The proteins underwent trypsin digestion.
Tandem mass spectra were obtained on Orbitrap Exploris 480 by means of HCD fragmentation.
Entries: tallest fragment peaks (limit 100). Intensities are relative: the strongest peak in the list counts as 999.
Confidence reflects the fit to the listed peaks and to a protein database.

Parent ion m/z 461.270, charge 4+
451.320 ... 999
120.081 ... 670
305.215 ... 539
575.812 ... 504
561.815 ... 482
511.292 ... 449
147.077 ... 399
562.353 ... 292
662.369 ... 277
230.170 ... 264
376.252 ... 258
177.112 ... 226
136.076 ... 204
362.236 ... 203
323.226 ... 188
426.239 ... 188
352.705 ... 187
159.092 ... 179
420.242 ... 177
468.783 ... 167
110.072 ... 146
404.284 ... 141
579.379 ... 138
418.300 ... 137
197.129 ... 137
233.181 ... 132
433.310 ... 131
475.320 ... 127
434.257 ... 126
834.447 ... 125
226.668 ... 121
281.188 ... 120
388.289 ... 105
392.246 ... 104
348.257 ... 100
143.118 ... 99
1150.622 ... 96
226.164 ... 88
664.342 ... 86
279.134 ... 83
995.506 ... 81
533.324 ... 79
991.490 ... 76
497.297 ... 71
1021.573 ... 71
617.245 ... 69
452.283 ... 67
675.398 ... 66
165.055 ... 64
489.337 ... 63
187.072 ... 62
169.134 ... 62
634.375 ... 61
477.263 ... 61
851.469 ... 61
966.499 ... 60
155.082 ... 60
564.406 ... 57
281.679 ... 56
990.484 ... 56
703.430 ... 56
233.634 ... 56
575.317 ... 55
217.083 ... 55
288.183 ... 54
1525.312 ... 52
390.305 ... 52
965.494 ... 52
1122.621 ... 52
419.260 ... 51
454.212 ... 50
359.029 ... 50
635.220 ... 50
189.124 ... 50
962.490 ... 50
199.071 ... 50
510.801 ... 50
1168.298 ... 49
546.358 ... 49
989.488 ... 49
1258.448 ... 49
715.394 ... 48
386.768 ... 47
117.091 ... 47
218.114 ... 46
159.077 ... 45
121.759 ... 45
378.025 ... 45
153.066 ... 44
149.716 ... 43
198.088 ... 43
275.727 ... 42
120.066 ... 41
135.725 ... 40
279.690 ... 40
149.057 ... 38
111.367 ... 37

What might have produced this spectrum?
[+304.2071]-RNEFLGELQK[+304.2071]
Assignment confidence: 98%

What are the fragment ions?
{"immonium F": 120.081, "y1^2": 226.164, "y2-NH3^2": 281.679, "b2^2": 288.183, "tag ion": 305.215, "b3^2": 352.705, "b4^2": 426.239, "y1-H2O": 433.310, "y1": 451.320, "b6^2": 511.292, "y2-NH3": 562.353, "b7^2": 575.812, "y2": 579.379, "b4-NH3": 834.447, "b4": 851.469, "b6": 1021.573, "a7": 1122.621, "b7": 1150.622}

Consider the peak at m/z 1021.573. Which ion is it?
Assignment for m/z 1021.573: b6, i.e. the first 6 residues (RNEFLG), charge 1+.

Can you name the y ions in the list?
y1 and y2.

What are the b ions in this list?
b2, b3, b4, b6 and b7.